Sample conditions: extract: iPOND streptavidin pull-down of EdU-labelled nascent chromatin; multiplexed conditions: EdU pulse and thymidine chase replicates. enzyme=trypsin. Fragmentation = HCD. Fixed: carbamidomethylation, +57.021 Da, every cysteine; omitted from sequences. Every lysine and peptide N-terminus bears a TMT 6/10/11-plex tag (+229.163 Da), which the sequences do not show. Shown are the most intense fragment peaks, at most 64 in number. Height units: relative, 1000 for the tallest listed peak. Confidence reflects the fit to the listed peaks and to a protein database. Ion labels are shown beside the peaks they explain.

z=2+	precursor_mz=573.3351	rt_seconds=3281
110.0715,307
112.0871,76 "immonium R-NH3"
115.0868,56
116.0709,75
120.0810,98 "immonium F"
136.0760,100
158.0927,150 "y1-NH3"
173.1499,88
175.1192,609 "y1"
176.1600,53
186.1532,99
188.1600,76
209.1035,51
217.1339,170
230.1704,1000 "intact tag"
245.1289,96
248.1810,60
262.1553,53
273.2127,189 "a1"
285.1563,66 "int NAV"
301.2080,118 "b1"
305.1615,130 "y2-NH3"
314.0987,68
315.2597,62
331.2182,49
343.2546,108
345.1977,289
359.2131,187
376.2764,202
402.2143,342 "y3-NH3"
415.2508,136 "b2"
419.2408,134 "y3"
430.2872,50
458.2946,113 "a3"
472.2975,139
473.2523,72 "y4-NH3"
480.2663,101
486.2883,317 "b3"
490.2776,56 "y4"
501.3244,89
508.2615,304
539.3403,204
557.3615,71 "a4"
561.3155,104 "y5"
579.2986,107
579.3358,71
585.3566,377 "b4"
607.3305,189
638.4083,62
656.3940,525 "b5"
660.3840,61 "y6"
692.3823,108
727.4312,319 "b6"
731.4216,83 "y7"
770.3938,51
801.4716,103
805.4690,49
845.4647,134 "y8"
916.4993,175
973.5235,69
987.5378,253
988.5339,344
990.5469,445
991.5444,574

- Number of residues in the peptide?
  Its length is 9 residues.

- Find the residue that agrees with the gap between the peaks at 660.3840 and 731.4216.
  For a gap of 71.0376, the match is alanine (A), with residue mass 71.0371.

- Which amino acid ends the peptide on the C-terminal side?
  Residue: arginine (R).

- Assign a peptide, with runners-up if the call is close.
  ANAVAAPFR (0.99)

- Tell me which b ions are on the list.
  b1, b2, b3, b4, b5 and b6.

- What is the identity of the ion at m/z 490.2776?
  m/z 490.2776 represents y4, namely the last 4 residues (APFR), charge 1+.

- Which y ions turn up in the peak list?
  y1, y3, y4, y5, y6, y7 and y8.

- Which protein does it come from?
  Simjang, isoform E (simj, M9PF79), residues 485 to 493.